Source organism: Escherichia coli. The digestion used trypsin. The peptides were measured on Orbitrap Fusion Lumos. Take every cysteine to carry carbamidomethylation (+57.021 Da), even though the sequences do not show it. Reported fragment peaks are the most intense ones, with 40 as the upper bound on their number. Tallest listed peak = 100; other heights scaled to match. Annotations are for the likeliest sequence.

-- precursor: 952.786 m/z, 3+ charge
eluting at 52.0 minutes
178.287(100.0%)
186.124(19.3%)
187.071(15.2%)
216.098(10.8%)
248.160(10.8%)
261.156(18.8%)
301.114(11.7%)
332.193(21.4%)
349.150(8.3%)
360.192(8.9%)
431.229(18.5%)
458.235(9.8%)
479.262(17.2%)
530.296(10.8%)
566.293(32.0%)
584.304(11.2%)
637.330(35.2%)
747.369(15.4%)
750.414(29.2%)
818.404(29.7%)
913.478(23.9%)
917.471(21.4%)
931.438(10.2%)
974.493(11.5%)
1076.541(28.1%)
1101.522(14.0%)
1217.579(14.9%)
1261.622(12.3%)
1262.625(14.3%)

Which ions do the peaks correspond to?
261.156 y2, 332.193 y3, 479.262 y4, 566.293 y5, 637.330 y6, 750.414 y7, 913.478 y8, 1076.541 y9, 1261.622 y11, 584.304 b6, 747.369 b7, 818.404 b8, 917.471 b9, 974.493 b10, 1217.579 b12, 186.124 internal GK, 187.071 internal GE, 216.098 internal SQ, 301.114 internal GEN, 349.150 internal GQY, 360.192 internal PVY, 431.229 internal PVYA, 530.296 internal PVYAV, 1262.625 y11 M+1

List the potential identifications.
#1 DSGKPVYAVGENYSQGQYYLASFANK: 99%

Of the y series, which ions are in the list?
y2, y3, y4, y5, y6, y7, y8, y9 and y11.